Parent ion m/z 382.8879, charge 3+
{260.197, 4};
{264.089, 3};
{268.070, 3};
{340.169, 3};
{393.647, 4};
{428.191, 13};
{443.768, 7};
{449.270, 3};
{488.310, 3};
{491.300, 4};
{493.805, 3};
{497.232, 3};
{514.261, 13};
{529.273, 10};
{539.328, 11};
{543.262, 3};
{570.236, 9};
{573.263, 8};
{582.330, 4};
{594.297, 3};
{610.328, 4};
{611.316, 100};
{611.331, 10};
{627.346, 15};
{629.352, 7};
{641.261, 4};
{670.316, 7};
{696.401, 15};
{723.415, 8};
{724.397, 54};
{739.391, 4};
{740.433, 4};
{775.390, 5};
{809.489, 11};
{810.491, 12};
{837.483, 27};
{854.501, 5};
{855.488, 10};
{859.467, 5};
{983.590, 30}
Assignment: YPIREDLLK - 0.90
PTMs: none
Formula: C53H87N13O15
Calculated mass: 1145.6445 Da
Matched intensity: 10%
Protein: Deoxyribose-phosphate aldolase (DERA, Q9Y315)
Protein's organism: Homo sapiens
Observed mass: 1145.642 Da
Residues the ladder does not order: I3-E5, D6-L7, L8-K9
Annotation: [(260.197, "y2"), (443.768, "y7^2+"), (488.310, "y4"), (983.590, "y8")]

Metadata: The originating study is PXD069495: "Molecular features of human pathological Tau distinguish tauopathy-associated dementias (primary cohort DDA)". The biological material was derived from Homo sapiens. The proteins underwent trypsin digestion. Instrument for these spectra: timsTOF Pro.